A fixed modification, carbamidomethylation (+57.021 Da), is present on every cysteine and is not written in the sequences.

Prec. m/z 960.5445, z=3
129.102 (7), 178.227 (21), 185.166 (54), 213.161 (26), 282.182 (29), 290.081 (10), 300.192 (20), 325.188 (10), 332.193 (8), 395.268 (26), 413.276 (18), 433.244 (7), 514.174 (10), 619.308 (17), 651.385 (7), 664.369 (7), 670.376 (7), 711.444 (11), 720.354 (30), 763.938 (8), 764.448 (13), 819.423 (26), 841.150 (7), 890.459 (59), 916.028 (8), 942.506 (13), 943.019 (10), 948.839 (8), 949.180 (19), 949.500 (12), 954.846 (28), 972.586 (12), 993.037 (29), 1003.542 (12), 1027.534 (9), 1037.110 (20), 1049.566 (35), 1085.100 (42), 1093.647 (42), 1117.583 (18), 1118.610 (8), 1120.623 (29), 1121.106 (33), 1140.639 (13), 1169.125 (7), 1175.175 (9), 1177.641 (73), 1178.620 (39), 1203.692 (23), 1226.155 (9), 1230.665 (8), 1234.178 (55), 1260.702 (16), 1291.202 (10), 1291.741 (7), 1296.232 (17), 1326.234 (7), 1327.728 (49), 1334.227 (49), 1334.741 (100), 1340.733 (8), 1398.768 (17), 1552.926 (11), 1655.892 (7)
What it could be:
#1 VISIINAALTDIEKAPLNIAVTGETGAGK: 99%
Monoisotopic mass: 2878.6015 Da; Backbone bonds with an ion: 22 of 28; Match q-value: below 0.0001; Source protein: Interferon-gamma-inducible GTPase 10 (Gm12250, Q0GUM3); Protein positions: 53-81; Observed mass: 2878.612 Da; Residues whose order the peaks leave open: V1-I2, D11-I12, G23-E24, G26-K29
Ion assignments:
129.10	y1-H2O
185.17	a2
213.16	b2
282.18	b3-H2O
300.19	b3
325.19	internal PLN
332.19	y4
395.27	b4-H2O
413.28	b4
433.24	y5
619.31	y7
664.37	y14(2+)
711.44	b7
720.35	y8
763.94	y16(2+)
819.42	y9
890.46	y10
942.51	y19(2+)
993.04	y20(2+)
1003.54	y11
1049.57	y21(2+)
1085.10	y22(2+)
1093.65	b11-H2O
1117.58	y12
1120.62	y23(2+)
1169.13	y24-NH3(2+)
1177.64	y24(2+)
1230.67	y13
1234.18	y25(2+)
1327.73	y14
1334.23	y27(2+)
1334.74	y27(2+) isotope
1398.77	y15
1655.89	y17

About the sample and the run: The origin of the sample is Mus musculus. Sample details: strain: MIN6; material: small extracellular vesicles from beta cells; treatment: pro-inflammatory cytokines. Digestion protease: trypsin. These are HCD spectra acquired on Orbitrap Fusion Lumos.